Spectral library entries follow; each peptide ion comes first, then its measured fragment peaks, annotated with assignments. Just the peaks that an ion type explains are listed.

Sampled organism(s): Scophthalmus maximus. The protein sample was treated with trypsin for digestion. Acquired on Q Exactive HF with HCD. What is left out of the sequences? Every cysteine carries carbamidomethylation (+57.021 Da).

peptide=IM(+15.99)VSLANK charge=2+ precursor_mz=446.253
129.102 48 y1-H2O
130.086 15 y1-NH3
147.113 39 y1
197.128 11 b2-CH4SO
261.126 25 b2
261.157 12 y2
342.179 8 b3-H2O
360.201 18 b3
414.256 29 parent-CH4SO++
437.240 8 parent-H2O++
532.305 32 y5
614.351 100 y6-NH3
631.378 64 y6
714.417 21 y7-CH4SO
778.412 50 y7
Conf.: firm, 98%

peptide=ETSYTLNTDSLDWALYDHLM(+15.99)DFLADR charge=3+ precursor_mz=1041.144
120.081 38 imm(F)
136.076 60 imm(Y)
159.092 18 imm(W)
175.119 28 y1
213.088 18 b2-H2O
300.120 31 b3-H2O
463.177 16 b4-H2O
564.228 45 b5-H2O
621.336 37 y5
762.859 14 y12++
798.380 20 y13++
891.426 22 y14++
948.943 17 y15++
996.481 14 y8
1005.477 14 y16++
1048.997 29 y17++
1106.522 37 y18++
1133.537 20 y9
1157.037 45 y19++
1205.057 19 y20-H2O++
1205.547 57 y20-NH3++
1214.043 58 y20++
1214.552 100 y20++ isotope
1248.590 22 y10
1261.604 15 y21-H2O++
1262.089 24 y21-NH3++
1312.625 17 y22-NH3++
1321.131 45 y22++
1411.649 33 y11
1524.713 25 y12
Conf.: firm, 99%

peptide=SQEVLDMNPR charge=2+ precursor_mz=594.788
175.119 5 y1
188.103 4 a2
198.088 3 b2-H2O
199.071 14 b2-NH3
201.123 9 internal EV-CO
216.098 78 b2
229.119 4 internal EV
255.145 6 y2-NH3
258.109 5 internal QE
272.172 13 y2
328.115 14 b3-NH3
345.140 48 b3
357.178 3 internal QEV
386.214 6 y3
416.215 4 a4
427.184 5 b4-NH3
444.211 11 b4
517.255 33 y4
542.269 4 y9-H2O++
632.281 46 y5
745.366 87 y6
844.434 58 y7
955.472 8 y8-H2O
973.479 100 y8
Conf.: firm, 99%

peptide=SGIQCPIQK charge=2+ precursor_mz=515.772
129.102 48 y1-H2O
130.086 39 y1-NH3
145.061 15 b2
147.113 82 y1
258.144 51 b3
275.172 31 y2
387.203 24 y6++
485.308 99 y4
628.312 21 y5-NH3
645.339 99 y5
756.375 84 b7
773.398 100 y6
Conf.: firm, 99%